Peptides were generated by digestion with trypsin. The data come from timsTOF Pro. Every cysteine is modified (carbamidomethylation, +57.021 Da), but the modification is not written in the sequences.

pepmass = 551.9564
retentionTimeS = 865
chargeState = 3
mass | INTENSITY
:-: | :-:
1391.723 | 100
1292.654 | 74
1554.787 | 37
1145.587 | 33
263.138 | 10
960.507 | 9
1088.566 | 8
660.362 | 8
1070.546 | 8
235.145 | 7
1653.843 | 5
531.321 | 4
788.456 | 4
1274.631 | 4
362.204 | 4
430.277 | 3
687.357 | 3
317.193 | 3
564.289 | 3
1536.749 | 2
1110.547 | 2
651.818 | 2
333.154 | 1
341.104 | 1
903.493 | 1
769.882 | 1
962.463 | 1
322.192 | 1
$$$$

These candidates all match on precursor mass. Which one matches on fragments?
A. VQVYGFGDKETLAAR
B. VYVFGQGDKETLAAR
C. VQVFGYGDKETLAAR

Best fit: B

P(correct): 99%
What each peak is: 235.145 a2 | 263.138 b2 | 317.193 y3 | 333.154 int(FGQ) | 362.204 b3 | 430.277 y4 | 531.321 y5 | 564.289 y11-H2O^2+ | 660.362 y6 | 687.357 y13-H2O^2+ | 788.456 y7 | 903.493 y8 | 960.507 y9 | 1070.546 y10-H2O | 1088.566 y10 | 1145.587 y11 | 1274.631 y12-H2O | 1292.654 y12 | 1391.723 y13 | 1554.787 y14 | 1653.843 precursor